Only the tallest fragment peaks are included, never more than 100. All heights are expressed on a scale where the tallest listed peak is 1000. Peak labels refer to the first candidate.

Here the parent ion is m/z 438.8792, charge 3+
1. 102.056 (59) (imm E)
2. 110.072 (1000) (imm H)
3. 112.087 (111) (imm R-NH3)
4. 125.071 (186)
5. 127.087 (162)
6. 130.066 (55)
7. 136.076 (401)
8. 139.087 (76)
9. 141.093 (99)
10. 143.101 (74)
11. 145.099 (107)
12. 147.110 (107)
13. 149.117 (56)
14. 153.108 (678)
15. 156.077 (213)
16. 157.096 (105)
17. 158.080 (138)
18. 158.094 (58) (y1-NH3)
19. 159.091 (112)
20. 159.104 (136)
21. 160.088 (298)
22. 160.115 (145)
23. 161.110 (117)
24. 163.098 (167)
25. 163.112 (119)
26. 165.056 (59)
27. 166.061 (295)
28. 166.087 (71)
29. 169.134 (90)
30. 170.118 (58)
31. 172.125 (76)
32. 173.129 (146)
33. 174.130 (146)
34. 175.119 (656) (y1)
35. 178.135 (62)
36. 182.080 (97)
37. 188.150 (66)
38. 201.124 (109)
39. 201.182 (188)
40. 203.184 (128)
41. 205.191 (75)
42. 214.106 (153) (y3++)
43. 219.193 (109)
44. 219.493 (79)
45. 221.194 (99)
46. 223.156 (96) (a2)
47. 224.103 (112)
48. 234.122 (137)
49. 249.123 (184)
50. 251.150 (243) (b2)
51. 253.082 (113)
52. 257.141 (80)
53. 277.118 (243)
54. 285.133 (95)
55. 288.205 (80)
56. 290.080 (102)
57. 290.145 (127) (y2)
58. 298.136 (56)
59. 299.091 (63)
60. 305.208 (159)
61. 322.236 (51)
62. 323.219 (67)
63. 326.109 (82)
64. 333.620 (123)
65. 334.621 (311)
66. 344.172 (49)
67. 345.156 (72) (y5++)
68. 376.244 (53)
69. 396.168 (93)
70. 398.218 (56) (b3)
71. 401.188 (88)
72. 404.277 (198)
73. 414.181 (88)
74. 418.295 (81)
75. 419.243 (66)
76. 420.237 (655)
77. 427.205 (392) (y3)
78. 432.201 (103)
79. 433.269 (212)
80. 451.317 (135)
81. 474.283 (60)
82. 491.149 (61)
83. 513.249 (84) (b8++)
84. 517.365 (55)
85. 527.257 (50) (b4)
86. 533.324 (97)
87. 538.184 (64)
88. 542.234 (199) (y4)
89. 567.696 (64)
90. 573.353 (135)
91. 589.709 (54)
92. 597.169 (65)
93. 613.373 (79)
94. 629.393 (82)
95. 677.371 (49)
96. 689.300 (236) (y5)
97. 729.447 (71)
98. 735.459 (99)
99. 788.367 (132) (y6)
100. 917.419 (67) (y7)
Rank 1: IHFEVFDHDR
P(correct): 0.99
Alternative assignments: none found
PTMs: none
Calculated mass: 1313.6153 Da
Mass error: +0.4 ppm
Intensity explained: 27%
Bonds covered: 8 of 9
Residues whose order the peaks leave open: I1-H2

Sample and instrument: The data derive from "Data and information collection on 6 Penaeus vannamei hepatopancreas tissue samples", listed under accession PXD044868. Sample species: Penaeus vannamei. Proteolytic enzyme: trypsin. Run on Q Exactive HF.